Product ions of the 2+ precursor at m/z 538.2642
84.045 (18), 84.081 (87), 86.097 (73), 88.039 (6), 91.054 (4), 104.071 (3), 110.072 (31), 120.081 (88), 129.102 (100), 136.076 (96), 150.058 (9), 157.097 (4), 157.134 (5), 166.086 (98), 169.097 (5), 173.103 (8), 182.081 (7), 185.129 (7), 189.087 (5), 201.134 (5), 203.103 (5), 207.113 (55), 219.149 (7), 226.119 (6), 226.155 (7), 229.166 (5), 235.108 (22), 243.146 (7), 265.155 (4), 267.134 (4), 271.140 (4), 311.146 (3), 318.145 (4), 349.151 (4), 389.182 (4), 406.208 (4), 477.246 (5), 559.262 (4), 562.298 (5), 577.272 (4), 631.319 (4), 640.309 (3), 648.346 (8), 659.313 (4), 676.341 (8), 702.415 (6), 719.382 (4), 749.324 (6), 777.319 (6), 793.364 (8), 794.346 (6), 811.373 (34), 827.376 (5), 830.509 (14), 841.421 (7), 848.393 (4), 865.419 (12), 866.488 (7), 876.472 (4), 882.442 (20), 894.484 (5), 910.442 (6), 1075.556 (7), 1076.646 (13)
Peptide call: YANKYNGVF, probability 0.99
Chemical formula: C51H70N12O14 | Calculated monoisotopic mass: 1074.5134 Da | Mass error: +0.4 ppm | Protein match: Albumin (ALB, P02769) | Position in protein: 180-188 | Order not fixed by the main ion series: Y1-A2, N6-G7
Identified fragments: 84.081: K-NH3 immonium, 120.081: F immonium, 129.102: internal GV-CO, 136.076: Y immonium, 157.097: internal GV, 166.086: y1, 207.113: a2, 235.108: b2, 243.146: internal NK, 265.155: y2, 271.140: internal NGV, 349.151: b3, 406.208: internal NKY, 477.246: b4, 640.309: b5, 793.364: b7-H2O, 794.346: b7-NH3, 811.373: b7, 841.421: y7, 882.442: a8, 910.442: b8

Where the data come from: Species in the dataset: Homo sapiens and Human immunodeficiency virus 1. The study examines how HLA-C*12:02-restricted CD8+ T cells select an HIV-1 Pol escape mutant (PolV472A) and how KIR2DL2+ NK cells recognise cells infected with it. HLA class I immunopeptidomes were profiled from CD4.221-C*12:02 cells infected with wild-type NL4-3 or the PolV472A mutant virus, each sample split into odd and even HPLC fraction pools. The sample: strain: CD4.221-C*12:02; material: B lymphoblastoid cells; treatment: HIV-1 NL4-3 PolV472A infection; genotype: virus Pol V472A mutant; time: 3 days post infection; extract: HLA class I peptides (W6/32 immunoprecipitation); fraction: even fraction pool. Protease digestion: not performed. Run on Q Exactive HF.